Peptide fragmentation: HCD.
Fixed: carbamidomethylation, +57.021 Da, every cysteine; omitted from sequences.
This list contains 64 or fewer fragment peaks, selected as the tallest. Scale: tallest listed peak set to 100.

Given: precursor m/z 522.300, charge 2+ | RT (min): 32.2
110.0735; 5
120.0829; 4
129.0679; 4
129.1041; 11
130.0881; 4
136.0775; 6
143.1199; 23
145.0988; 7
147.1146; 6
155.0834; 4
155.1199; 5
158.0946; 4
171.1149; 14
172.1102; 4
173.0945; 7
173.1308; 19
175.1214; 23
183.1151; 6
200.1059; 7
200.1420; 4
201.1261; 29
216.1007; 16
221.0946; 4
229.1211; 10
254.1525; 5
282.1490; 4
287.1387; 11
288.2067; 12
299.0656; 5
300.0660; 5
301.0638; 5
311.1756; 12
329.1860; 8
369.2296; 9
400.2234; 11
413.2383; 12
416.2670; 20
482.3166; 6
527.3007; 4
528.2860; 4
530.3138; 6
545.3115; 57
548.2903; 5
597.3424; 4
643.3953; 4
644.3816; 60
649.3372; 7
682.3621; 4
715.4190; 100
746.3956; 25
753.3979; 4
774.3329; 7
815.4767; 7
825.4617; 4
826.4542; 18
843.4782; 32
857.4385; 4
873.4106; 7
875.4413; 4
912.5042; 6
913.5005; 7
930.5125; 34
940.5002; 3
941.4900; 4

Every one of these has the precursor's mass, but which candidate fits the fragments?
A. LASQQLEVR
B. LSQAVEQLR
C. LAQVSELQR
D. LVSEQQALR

B, that is, LSQAVEQLR.

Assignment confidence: 99%
Fragment matches: int AV-CO (143.1199) | y1-NH3 (158.0946) | int AV (171.1149) | int QA-CO (172.1102) | a2 (173.1308) | y1 (175.1214) | b2-H2O (183.1151) | int QA (200.1059) | b2 (201.1261) | int SQ (216.1007) | int VE (229.1211) | int SQA (287.1387) | y2 (288.2067) | b3-H2O (311.1756) | b3 (329.1860) | b4 (400.2234) | y7-H2O++ (413.2383) | y3 (416.2670) | y4-H2O (527.3007) | y4-NH3 (528.2860) | y4 (545.3115) | y5 (644.3816) | y6 (715.4190) | y7-H2O (825.4617) | y7-NH3 (826.4542) | y7 (843.4782) | y8-H2O (912.5042) | y8-H2O isotope (913.5005) | y8 (930.5125)